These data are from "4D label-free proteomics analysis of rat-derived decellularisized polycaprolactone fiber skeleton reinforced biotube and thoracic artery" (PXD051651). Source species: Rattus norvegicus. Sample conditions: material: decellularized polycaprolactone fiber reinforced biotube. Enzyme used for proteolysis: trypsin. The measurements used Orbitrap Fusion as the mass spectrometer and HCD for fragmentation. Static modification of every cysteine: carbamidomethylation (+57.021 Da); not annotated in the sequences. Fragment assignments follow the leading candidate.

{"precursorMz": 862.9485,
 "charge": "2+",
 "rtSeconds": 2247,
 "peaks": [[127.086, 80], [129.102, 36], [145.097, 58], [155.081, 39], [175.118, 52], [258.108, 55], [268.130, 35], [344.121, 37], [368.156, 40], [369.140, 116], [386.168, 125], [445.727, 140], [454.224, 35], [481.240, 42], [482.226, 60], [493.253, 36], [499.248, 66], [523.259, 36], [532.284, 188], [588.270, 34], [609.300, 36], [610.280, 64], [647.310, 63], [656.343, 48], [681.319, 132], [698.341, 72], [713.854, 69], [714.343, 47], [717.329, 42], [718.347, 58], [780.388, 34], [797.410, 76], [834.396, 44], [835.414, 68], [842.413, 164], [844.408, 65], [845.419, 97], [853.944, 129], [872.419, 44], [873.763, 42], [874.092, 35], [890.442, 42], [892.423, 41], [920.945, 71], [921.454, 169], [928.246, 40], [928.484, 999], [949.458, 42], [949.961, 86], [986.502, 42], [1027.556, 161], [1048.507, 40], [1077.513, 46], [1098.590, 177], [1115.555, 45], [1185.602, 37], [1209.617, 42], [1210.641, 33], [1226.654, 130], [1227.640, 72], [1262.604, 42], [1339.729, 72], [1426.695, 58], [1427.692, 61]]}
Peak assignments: y9 (928.48), y5 (532.28), y11 (1098.59), y10 (1027.56), b6-17 (681.32), y12 (1226.65), precursor-18^2 (853.94), b3 (386.17), b3-17 (369.14), b7 (797.41), b6 (698.34), y13 (1339.73), b4 (499.25), b5-17 (610.28), y6 (647.31), b4-17 (482.23), y7 (718.35), b2 (258.11), y1 (175.12), b4-18 (481.24), y12-17 (1209.62), b3-18 (368.16), b5-18 (609.30), b7-17 (780.39)
Proposed sequence: QEQIQAVPIAN[Deamidated]SQAAR [99%]
Modified residues: deamidation on N11
Chemical formula: C72H121N23O26
Theoretical neutral mass: 1723.8853 Da
Explained intensity: 57%
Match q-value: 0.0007
Precursor neutral mass: 1723.882 Da
Stretches of unproven order: Q1-E2, P8-I9, S12-A15